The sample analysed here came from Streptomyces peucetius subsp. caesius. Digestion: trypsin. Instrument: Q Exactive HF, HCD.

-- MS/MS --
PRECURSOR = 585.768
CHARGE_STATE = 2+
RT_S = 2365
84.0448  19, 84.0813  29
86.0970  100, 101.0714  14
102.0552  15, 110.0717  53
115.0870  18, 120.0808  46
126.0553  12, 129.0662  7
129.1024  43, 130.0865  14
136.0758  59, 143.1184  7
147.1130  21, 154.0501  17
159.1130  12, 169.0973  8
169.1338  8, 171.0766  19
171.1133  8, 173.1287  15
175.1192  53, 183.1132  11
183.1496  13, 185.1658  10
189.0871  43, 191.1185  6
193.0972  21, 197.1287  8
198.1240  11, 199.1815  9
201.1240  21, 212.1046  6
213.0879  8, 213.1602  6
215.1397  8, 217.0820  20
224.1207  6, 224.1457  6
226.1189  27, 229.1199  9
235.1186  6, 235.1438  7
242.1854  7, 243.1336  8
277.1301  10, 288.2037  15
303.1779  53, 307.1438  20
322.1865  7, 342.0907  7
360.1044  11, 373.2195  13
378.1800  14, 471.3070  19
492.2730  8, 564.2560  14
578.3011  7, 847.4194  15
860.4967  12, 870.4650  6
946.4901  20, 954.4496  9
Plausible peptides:
* SEGGYLWAC[Carbamidomethyl]K: 99%
PTMs: carbamidomethylation on C9
Molecular formula: C52H75N13O16S
Share of listed intensity explained: 37%
Backbone bonds with an ion: 5 of 9
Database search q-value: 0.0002
Neutral mass: 1169.521 Da
Order taken from the database: S1-E2, G3-L6
Peaks accounted for: y1 147.11, y2 307.14, y3 378.18, y4 564.26, y8 954.45, b2 217.08, y1-H2O 129.10, y1-NH3 130.09, a2 189.09, imm E-H2O 84.04, imm K-NH3 84.08, imm L/I 86.10, imm E 102.06, imm Y 136.08